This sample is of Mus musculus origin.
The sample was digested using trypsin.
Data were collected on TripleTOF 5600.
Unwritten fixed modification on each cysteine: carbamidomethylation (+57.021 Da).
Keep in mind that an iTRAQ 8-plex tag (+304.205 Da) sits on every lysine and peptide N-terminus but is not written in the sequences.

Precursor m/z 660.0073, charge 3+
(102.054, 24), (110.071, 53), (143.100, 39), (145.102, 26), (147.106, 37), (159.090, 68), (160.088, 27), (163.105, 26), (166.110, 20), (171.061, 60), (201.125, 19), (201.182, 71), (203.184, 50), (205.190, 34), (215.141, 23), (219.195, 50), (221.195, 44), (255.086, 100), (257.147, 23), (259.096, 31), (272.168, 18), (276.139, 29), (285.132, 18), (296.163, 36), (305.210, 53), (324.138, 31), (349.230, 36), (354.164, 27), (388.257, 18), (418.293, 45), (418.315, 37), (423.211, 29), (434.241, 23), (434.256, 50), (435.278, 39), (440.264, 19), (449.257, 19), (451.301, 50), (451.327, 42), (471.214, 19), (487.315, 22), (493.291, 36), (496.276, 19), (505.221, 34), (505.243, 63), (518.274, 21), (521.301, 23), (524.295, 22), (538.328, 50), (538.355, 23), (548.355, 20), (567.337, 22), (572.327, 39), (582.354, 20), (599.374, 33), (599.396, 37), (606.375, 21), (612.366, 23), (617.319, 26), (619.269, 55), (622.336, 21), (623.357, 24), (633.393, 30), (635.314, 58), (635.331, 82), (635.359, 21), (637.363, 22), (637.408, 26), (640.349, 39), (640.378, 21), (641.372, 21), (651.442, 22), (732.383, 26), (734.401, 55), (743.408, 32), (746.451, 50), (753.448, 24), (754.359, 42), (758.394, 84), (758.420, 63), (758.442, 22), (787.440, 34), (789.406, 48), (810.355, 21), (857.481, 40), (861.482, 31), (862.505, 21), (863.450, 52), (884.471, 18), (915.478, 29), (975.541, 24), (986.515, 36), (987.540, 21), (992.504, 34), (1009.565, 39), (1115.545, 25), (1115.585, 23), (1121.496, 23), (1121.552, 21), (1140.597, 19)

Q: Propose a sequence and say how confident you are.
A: ESNVEEEVWHFLR
Confidence: almost certain
Alternative assignments: nothing close

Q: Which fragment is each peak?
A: y3 = 435.278, y4 = 572.327, y5 = 758.420, y6 = 857.481, y7 = 986.515, y8 = 1115.545, b1 = 434.256, b3 = 635.331, b4 = 734.401, b5 = 863.450, b3-H2O = 617.319, a2 = 493.291, immonium E = 102.054, immonium H = 110.071, immonium W = 159.090

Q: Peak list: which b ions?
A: b1, b3, b4 and b5.

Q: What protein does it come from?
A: Inorganic pyrophosphatase 2, mitochondrial (Ppa2, Q91VM9), residues 317 to 329.

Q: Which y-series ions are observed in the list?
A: y3, y4, y5, y6, y7 and y8.